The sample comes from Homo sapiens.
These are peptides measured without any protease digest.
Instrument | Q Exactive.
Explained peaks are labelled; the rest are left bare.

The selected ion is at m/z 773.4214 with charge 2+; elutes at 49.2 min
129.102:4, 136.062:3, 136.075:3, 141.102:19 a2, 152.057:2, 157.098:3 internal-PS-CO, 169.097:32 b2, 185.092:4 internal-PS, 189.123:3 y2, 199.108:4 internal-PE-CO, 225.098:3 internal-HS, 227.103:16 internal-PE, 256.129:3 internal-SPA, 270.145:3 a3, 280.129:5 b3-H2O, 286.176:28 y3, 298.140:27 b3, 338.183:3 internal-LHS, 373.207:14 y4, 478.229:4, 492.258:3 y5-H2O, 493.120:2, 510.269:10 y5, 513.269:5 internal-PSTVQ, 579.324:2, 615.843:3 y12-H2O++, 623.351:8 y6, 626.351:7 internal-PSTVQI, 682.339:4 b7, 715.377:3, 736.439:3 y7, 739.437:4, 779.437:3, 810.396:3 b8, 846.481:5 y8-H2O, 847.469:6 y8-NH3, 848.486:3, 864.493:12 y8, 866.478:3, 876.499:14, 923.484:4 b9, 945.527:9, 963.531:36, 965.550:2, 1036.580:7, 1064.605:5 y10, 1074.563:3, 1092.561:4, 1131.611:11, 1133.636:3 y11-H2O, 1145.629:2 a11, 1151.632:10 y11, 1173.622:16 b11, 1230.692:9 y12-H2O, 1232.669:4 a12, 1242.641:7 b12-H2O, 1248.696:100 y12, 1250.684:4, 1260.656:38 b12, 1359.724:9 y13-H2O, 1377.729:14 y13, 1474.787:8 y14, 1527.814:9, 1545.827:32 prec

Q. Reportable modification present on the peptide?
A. No modification to report.

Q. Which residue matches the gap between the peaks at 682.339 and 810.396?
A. The gap equals 128.057 and corresponds to glutamine (Q), which has a residue mass of 128.059.

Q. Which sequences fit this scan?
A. APEPSTVQILHSPAV (prob. 0.99)

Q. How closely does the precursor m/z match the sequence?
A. The error is +5.4 ppm relative to the theoretical m/z of 773.4172.